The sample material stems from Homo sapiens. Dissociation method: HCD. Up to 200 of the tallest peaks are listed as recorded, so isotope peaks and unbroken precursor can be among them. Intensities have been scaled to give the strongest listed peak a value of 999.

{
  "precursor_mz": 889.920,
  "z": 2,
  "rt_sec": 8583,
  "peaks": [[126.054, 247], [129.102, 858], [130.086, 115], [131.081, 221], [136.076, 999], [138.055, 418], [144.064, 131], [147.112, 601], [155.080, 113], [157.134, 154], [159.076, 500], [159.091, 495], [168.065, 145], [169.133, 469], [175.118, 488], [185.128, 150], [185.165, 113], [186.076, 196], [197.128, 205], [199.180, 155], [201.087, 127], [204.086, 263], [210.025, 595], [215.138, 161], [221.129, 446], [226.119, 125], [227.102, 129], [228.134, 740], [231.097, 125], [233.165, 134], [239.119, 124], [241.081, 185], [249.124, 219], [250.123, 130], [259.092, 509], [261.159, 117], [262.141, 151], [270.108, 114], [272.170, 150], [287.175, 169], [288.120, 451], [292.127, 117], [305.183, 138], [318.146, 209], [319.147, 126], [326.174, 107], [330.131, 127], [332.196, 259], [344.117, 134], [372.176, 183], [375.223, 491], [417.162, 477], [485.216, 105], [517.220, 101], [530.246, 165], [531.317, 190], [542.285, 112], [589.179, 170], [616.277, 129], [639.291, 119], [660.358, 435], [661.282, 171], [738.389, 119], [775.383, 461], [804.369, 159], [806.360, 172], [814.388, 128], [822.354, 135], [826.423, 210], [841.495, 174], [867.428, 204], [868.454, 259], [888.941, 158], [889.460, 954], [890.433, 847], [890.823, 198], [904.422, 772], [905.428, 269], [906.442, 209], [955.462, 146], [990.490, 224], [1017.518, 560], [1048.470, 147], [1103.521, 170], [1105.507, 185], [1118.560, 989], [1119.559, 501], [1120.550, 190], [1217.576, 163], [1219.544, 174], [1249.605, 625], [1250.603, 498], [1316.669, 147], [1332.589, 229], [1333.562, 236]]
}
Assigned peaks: y10 (1118.560); y1-H2O (129.102); y8 (904.422); y11 (1249.605); y1 (147.112); y9 (1017.518); y10 iso1 (1119.559); b2 (159.076); y11 iso1 (1250.603); y3 (375.223); b4 (417.162); y7 (775.383); b3 (288.120); y6 (660.358); y8 iso1 (905.428); a2 (131.081); y5 (531.317); int(EEL) (372.176); b6 (661.282); b5 (530.246); y2 (262.141); int(AEE) (330.131); y1-NH3 (130.086); b3-H2O (270.108)
Rank 1: SAEELMTIEDEGVLDK, 0.99
Modified residues: none | Chemical formula: C74H123N17O31S | Monoisotopic mass: 1777.8292 Da | Share of listed intensity explained: 37% | Cleavages seen: 13 of 15 | From protein: Smoothelin (SMTN, P53814) | Protein's organism: Homo sapiens | Observed mass: 1777.825 Da | Residues the ladder does not order: S1-A2, G12-V13